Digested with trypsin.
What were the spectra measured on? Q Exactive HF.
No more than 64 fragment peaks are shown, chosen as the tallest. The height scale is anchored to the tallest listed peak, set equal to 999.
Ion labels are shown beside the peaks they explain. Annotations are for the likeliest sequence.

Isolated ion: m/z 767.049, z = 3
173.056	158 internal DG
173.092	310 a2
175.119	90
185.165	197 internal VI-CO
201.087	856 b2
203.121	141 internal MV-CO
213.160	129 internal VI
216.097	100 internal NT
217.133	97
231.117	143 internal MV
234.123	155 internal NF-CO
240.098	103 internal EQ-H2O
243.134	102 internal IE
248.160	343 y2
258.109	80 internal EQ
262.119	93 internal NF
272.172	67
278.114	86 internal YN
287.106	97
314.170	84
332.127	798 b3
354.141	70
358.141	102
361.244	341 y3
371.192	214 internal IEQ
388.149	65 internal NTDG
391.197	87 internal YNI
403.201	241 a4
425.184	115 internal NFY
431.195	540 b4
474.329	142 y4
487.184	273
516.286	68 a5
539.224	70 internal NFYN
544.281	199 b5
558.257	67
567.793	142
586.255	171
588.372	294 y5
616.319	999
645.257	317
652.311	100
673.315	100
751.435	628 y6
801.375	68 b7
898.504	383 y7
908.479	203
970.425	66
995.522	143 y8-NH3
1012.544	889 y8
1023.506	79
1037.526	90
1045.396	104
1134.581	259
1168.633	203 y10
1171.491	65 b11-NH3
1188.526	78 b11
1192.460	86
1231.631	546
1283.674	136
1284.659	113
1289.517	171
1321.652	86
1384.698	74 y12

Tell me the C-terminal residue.
Lysine, K.

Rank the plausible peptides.
AEMVIEQNTDGVNFYNILTK
Confidence in the match: 0.99

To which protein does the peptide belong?
Carboxypeptidase (SCPEP1, Q2NKZ9), residues 252 to 271.